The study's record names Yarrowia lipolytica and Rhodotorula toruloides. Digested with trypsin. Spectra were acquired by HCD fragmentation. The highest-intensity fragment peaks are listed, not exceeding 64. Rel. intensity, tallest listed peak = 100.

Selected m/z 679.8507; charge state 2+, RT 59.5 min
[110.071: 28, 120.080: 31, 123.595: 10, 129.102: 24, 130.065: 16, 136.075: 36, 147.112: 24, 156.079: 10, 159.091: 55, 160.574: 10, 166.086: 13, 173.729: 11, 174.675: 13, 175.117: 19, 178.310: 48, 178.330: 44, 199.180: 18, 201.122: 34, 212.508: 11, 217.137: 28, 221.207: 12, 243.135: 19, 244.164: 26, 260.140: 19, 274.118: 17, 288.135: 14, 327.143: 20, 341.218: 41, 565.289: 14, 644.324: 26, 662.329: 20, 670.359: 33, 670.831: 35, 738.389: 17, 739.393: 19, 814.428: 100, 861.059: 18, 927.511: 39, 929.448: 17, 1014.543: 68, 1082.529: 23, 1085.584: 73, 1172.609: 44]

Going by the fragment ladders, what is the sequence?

The precursor ion (m/z 679.8507, charge 2+) has a neutral mass of 1357.687 Da.

The y series goes from the C-terminus, and its starting value is water plus a proton (19.018):
y1 147.112: +128.094 = K
y2 244.164: +97.052 = P
y3 341.218: +97.054 = P
y 644.324: +303.106 = a gap, not read here
y 814.428: +170.104 = possibly A + V, or G + L/I
y 927.511: +113.083 = L/I
y 1014.543: +87.032 = S
y 1085.584: +71.041 = A
y 1172.609: +87.025 = S
From the final y ion to the whole peptide (MH+): 186.09 = W

Result: WSASL[170.104][303.106]PPK, incomplete where a mass is shown. L = Leu or Ile.

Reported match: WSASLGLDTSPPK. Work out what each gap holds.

GL accounts for the 170.104 gap (calc. 170.106).
DTS accounts for the 303.106 gap (calc. 303.107).
The whole peptide comes to 1357.688 Da, against 1357.687 measured.

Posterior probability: 99%
Fragment assignments:
147.11,y1
244.16,y2
341.22,y3
644.32,y6
814.43,y8
927.51,y9
1014.54,y10
1085.58,y11
1172.61,y12
274.12,b2
129.10,y1-18
739.39,y7-18
327.14,b3-18
201.12,internal-SL
159.09,imm. W